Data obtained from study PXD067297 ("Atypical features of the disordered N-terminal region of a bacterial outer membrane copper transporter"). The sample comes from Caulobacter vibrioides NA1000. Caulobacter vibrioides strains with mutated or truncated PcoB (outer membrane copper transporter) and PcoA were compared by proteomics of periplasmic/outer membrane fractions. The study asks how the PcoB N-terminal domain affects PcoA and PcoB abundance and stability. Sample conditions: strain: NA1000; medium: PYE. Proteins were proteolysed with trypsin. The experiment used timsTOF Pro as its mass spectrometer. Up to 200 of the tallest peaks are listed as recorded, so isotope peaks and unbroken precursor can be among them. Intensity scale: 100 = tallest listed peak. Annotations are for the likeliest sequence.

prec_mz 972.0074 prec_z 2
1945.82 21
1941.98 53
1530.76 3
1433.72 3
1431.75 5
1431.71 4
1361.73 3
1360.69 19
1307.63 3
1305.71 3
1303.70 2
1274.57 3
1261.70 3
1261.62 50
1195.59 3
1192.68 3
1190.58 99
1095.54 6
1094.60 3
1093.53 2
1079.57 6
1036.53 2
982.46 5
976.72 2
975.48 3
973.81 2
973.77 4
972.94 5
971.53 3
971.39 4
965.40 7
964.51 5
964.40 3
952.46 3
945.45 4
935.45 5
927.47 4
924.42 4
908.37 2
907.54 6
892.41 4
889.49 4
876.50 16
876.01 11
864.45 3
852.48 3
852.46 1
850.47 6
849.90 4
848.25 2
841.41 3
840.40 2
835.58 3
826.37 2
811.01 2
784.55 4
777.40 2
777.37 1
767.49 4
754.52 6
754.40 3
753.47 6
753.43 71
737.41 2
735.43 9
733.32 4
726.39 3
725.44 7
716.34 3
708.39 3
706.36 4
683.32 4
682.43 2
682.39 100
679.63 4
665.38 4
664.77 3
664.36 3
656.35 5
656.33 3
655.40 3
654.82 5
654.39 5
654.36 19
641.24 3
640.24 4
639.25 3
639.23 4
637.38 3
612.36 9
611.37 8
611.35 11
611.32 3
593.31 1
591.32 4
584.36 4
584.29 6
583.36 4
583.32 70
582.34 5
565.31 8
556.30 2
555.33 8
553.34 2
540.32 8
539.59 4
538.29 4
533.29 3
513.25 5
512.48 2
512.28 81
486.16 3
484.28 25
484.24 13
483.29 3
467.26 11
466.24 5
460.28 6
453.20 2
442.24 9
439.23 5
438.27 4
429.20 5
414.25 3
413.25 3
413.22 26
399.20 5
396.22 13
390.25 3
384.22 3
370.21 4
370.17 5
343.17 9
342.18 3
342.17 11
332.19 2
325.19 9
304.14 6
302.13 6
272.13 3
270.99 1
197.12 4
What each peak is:
- 325.19: internal VAPG
- 342.18: b5
- 413.22: b6
- 460.28: y4
- 484.28: a7
- 512.28: b7
- 555.33: a8
- 565.31: b8-H2O
- 583.32: b8
- 591.32: y5
- 654.39: a9
- 664.36: b9-H2O
- 682.39: b9
- 706.36: y6
- 735.43: b10-H2O
- 753.43: b10
- 777.40: y7
- 850.47: b11
- 889.49: b12-H2O
- 927.47: y21-H2O^2+
- 935.45: y9
- 1036.53: y10
- 1079.57: b14
- 1093.53: y11
- 1190.58: y12
- 1261.62: y13
- 1360.69: y14
- 1431.71: y15
First choice: AAGAAAVAVAPGTASADMATIR (prob. 99%)
Molecular formula: C81H139N25O28S; Monoisotopic mass: 1941.9942 Da; Error: +3.1 ppm; Explained intensity: 53%; Bonds covered: 14 of 21; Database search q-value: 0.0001; Species: Caulobacter vibrioides; Observed mass: 1942.000 Da